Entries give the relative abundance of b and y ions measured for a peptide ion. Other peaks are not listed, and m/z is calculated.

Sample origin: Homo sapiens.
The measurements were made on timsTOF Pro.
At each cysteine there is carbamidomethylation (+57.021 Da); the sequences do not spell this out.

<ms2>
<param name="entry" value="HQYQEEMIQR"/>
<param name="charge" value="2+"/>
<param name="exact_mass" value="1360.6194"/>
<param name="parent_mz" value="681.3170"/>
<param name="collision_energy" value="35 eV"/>
<peak_mz>266.12 303.18 416.26 429.19 547.30 557.25 676.34 686.29 805.39 815.33 933.45 946.37 1059.46 1096.51 1187.52 1224.57</peak_mz>
<abundance>1.00 0.76 0.85 0.90 0.58 0.64 0.78 0.39 0.69 0.17 0.17 0.34 0.17 0.98 0.66 0.76</abundance>
<ann>"b2" "y2" "y3" "b3" "y4" "b4" "y5" "b5" "y6" "b6" "y7" "b7" "b8" "y8" "b9" "y9"</ann>
</ms2>

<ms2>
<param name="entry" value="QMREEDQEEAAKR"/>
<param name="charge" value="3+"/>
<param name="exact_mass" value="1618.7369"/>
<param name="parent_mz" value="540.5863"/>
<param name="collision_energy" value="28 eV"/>
<peak_mz>287.67 303.21 337.65 374.25 416.21 445.29 459.19 473.73 523.71 538.25 574.33 588.24 659.27 674.29 680.83 703.37 746.35 789.32 831.43 917.38 1046.42 1317.54</peak_mz>
<abundance>0.55 0.29 0.47 0.51 0.45 1.00 0.35 0.17 0.34 0.33 0.85 0.20 0.19 0.07 0.58 0.65 0.31 0.82 0.31 0.32 0.25 0.06</abundance>
<ann>"y5++" "y2" "b5++" "y3" "b3" "y4" "b7++" "y8++" "b8++" "y9++" "y5" "b9++" "b11++" "b5" "y11++" "y6" "y12++" "b6" "y7" "b7" "b8" "b11"</ann>
</ms2>

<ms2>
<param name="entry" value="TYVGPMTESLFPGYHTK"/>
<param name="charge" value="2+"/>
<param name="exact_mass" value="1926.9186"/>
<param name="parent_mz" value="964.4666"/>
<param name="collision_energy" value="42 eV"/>
<peak_mz>248.16 265.12 364.19 385.22 421.21 548.28 702.36 750.35 849.43 879.39 962.51 966.42 1049.54 1079.51 1178.58 1226.58 1279.63 1564.75 1663.81</peak_mz>
<abundance>0.20 0.62 0.41 0.40 0.39 0.50 1.00 0.25 0.54 0.25 0.29 0.49 0.19 0.10 0.33 0.24 0.10 0.23 0.42</abundance>
<ann>"y2" "b2" "b3" "y3" "b4" "y4" "y6" "b7" "y7" "b8" "y8" "b9" "y9" "b10" "y10" "b11" "y11" "y14" "y15"</ann>
</ms2>

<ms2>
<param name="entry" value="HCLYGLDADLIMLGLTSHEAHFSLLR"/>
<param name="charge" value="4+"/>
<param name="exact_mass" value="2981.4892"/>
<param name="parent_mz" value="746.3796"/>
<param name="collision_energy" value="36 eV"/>
<peak_mz>287.63 288.20 298.10 316.14 401.29 411.18 422.25 430.19 465.71 488.32 523.22 555.30 574.24 579.77 598.81 631.27 635.39 636.31 649.34 705.88 734.39 744.35 772.45 790.93 843.48 856.45 859.38 912.99 930.41 969.54 972.53 1027.05 1045.44 1062.57 1109.59 1120.08 1158.52 1174.56 1196.62 1205.13 1271.61 1297.66 1343.21 1402.65 1410.75</peak_mz>
<abundance>0.45 0.44 0.30 0.38 0.12 0.43 0.26 0.12 0.24 0.33 0.52 0.73 0.27 0.37 0.63 0.58 0.38 0.35 0.74 0.54 0.73 0.65 0.16 1.00 0.54 0.71 0.34 0.63 0.06 0.12 0.18 0.13 0.73 0.25 0.47 0.26 0.73 0.31 0.24 0.21 0.13 0.05 0.10 0.05 0.26</abundance>
<ann>"b4++" "y2" "b2" "b5++" "y3" "b3" "y7++" "b7++" "b8++" "y4" "b9++" "y9++" "b4" "b10++" "y10++" "b5" "y5" "b11++" "y11++" "y12++" "y13++" "b6" "y6" "y14++" "y7" "y15++" "b7" "y16++" "b8" "y17++" "y8" "y18++" "b9" "y19++" "y9" "y20++" "b10" "b21++" "y10" "y22++" "b11" "y11" "y24++" "b12" "y12"</ann>
</ms2>

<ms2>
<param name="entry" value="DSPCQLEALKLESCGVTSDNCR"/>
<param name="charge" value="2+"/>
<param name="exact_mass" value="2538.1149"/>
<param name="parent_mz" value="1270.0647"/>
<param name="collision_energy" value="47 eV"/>
<peak_mz>701.29 752.30 830.33 851.37 901.37 1155.45 1384.68</peak_mz>
<abundance>0.44 0.47 1.00 0.15 0.20 0.17 0.74</abundance>
<ann>"b6" "y6" "b7" "y7" "b8" "y10" "b12"</ann>
</ms2>